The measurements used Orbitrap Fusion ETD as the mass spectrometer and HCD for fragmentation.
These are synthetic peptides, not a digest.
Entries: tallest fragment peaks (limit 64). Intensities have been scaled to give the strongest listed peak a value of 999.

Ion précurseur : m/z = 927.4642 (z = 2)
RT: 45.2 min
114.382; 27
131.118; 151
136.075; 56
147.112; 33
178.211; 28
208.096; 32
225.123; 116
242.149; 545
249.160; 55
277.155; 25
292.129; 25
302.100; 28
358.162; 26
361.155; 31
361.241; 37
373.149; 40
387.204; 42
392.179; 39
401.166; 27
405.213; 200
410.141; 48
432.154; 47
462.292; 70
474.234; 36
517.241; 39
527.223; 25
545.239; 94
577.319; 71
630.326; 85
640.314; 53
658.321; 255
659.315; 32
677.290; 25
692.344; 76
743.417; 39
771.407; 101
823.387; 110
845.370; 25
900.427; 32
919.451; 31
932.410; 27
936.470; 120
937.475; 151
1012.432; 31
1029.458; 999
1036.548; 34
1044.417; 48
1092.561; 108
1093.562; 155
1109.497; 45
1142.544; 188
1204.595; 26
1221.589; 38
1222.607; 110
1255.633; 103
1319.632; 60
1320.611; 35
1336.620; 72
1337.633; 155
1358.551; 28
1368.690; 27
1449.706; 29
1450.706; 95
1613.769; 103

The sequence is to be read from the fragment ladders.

A precursor at m/z 927.4642 with charge 2+ means a neutral mass of 1852.914 Da.

y ladder, read from the C-terminal end, beginning with water plus a proton (19.018):
y1 147.112: +128.094 = K
y3 361.241: +214.129 = a gap that could be L/I + T
y4 462.292: +101.051 = T
y5 577.319: +115.027 = D
y6 692.344: +115.025 = D
y7 823.387: +131.043 = M
y8 936.470: +113.083 = L/I
y? 1092.561: +156.091 = a gap that could be R, or G + V
y? 1221.589: +129.028 = E
y? 1336.620: +115.031 = D
y? 1449.706: +113.086 = L/I
Remainder from the last y ion to MH+: 404.22 = residues left unassigned

Series: b; read from: N-terminus; start: a proton (1.007):
b2 242.149: +241.142 = a gap that could be L/I + Q
b3 405.213: +163.064 = Y

So far the sequence reads (241.142 Da)YLDE(156.091 Da)LMDDT(214.129 Da)K, with masses in place of the unread parts. I and L are not distinguished.

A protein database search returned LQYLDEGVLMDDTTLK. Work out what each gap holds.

241.142: LQ, 241.143 by calculation
156.091: GV, 156.090 by calculation
214.129: TL, 214.132 by calculation
Calculated mass 1852.913 Da; observed 1852.914 Da.

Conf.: 99%
Fragment matches: immonium Y = 136.075, y(1)+ = 147.112, b(2)-NH3+ = 225.123, b(2)+ = 242.149, int(DEG) = 302.100, int(LDE) = 358.162, y(3)+ = 361.241, b(3)-H2O+ = 387.204, int(YLD) = 392.179, int(DEGV) = 401.166, b(3)+ = 405.213, y(4)+ = 462.292, y(5)+ = 577.319, y(6)+ = 692.344, y(7)+ = 823.387, y(8)-NH3+ = 919.451, y(8)+ = 936.470, y(10)+ = 1092.561, y(11)+ = 1221.589, y(12)+ = 1336.620, y(13)+ = 1449.706